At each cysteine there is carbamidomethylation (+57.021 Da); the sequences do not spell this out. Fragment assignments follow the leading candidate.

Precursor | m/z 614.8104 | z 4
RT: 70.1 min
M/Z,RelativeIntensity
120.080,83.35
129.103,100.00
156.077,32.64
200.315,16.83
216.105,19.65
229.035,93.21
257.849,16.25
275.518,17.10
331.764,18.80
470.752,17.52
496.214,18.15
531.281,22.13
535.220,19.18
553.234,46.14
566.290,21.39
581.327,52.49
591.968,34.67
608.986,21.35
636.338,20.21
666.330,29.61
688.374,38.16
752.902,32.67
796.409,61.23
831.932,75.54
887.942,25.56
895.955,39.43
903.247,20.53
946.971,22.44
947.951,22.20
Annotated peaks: 120.08: Imm-F, 496.21: b4, 531.28: y14^3, 535.22: b5-18, 553.23: b5, 581.33: y10^2, 666.33: b6, 688.37: y12^2, 752.90: y13^2, 796.41: y14^2, 831.93: y15^2, 895.96: y16^2
Rank 1: (ac)-SHQTGIQASEDVKEIFARARNG
Conf.: 90%
Modifications: acetylation on the N-terminus
Calculated mass: 2455.2204 Da
Cleavages seen: 8 of 21
Neutral mass: 2455.212 Da

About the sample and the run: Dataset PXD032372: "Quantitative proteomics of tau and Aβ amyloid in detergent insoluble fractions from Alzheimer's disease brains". This sample is of Homo sapiens origin. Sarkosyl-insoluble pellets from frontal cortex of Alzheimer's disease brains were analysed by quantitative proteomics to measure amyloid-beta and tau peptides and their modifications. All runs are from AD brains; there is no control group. Sample details: material: frontal cortex; clinical group: Alzheimer's disease. Protein digestion was performed with Lys-N. Acquired on Orbitrap Eclipse with HCD.